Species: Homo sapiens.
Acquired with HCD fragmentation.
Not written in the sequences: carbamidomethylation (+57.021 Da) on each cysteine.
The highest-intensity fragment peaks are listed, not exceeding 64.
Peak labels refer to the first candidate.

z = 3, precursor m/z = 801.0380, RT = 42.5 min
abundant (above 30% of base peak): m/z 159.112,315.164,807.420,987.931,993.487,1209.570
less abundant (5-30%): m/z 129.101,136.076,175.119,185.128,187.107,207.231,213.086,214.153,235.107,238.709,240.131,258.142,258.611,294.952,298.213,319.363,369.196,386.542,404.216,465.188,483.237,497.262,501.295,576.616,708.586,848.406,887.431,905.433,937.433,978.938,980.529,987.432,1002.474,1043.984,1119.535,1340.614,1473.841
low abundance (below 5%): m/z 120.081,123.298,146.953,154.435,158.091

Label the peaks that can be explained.
175.119 (y1), 369.196 (y3), 483.237 (y4), 807.420 (y7), 404.216 (y7++), 993.487 (y8), 497.262 (y8++), 1209.570 (y10), 1340.614 (y11), 987.432 (y17++), 1043.984 (y18++), 187.107 (b2), 315.164 (b3), 158.091 (y1-NH3), 978.938 (y17-NH3++), 159.112 (a2), 987.931 (y17++ iso1)

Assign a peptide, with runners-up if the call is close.
  SVQITAENM(ox)AMSEWPLNNGHR (highly likely)
  SVQITAENMAM(ox)SEWPLNNGHR (less likely)
Same sequence; the site is what is uncertain.

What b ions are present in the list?
b2 and b3.